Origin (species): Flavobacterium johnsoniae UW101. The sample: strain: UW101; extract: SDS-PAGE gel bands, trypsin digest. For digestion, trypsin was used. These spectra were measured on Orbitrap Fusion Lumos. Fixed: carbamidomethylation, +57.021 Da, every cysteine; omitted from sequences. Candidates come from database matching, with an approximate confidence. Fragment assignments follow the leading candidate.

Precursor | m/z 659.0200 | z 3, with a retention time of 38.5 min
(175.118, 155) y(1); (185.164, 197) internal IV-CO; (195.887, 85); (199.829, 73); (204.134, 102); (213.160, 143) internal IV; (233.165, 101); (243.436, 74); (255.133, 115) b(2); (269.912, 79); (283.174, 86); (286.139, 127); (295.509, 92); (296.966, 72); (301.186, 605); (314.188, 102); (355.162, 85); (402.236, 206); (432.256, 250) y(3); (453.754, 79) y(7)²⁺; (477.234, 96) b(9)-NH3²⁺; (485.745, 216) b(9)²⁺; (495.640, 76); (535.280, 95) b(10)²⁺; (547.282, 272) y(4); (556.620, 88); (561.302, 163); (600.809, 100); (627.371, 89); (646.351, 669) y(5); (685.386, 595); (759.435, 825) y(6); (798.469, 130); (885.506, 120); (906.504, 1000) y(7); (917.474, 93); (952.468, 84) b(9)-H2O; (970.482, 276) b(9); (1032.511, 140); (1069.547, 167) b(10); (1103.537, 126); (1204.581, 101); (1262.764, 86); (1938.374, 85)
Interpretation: (+26.02)-LDDKLGTSNVFIVDKER [0.80]
Neutral mass: 1974.038 Da